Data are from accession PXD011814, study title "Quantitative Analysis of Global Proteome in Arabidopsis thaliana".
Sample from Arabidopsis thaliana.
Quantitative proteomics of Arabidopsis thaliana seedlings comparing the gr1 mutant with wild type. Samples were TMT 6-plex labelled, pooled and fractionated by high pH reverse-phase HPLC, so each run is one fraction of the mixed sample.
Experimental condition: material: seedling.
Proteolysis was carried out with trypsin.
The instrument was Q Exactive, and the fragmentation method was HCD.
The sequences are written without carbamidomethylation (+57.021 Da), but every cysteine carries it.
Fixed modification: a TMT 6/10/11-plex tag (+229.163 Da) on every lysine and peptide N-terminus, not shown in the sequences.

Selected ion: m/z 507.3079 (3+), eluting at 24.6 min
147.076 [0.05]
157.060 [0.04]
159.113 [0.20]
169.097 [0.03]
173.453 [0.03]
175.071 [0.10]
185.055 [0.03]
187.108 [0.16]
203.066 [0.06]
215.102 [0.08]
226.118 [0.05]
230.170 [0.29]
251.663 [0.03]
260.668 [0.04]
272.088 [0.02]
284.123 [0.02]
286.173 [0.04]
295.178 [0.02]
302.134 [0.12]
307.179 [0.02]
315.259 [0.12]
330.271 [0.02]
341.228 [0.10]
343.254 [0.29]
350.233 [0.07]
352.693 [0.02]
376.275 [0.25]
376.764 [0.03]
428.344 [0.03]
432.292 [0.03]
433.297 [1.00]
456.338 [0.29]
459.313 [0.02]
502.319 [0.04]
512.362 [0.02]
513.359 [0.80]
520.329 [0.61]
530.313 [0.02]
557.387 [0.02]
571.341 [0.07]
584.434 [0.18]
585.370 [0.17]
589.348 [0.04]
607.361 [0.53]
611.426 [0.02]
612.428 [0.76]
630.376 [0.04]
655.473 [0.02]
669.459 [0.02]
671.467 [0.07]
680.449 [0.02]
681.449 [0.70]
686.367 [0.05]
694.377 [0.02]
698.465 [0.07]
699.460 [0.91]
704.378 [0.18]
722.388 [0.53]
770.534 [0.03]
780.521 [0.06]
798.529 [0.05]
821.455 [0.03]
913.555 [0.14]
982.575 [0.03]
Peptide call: IIGVSVDSSGK (firm, 99%)
Modified residues: only the fixed ones
Chemical formula: C61[13C]8H120N14[15N]2O21
Calculated monoisotopic mass: 1518.9023 Da
Precursor mass error: -0.3 ppm
Matched intensity: 90%
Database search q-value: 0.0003
Measured neutral mass: 1518.902 Da
Order not shown by the fragments: none
Annotation:
m/z 147.076: int(SS-CO)
m/z 157.060: int(SS-H2O)
m/z 159.113: int(VS-CO)
m/z 169.097: int(VS-H2O)
m/z 175.071: int(SS)
m/z 185.055: int(DS-H2O)
m/z 187.108: int(VS)
m/z 203.066: int(DS)
m/z 215.102: int(VD)
m/z 230.170: tag ion
m/z 251.663: y3-H2O^2+
m/z 260.668: y3^2+
m/z 284.123: int(SVD-H2O)
m/z 295.178: y4-H2O^2+
m/z 302.134: int(SVD)
m/z 315.259: a1
m/z 343.254: b1
m/z 352.693: y5-H2O^2+
m/z 376.275: y1
m/z 428.344: a2
m/z 433.297: y2
m/z 456.338: b2
m/z 502.319: y3-H2O
m/z 513.359: b3
m/z 520.329: y3
m/z 584.434: a4
m/z 589.348: y4-H2O
m/z 607.361: y4
m/z 612.428: b4
m/z 671.467: a5
m/z 681.449: b5-H2O
m/z 699.460: b5
m/z 704.378: y5-H2O
m/z 722.388: y5
m/z 770.534: a6
m/z 780.521: b6-H2O
m/z 798.529: b6
m/z 821.455: y6
m/z 913.555: b7
m/z 982.575: b8-H2O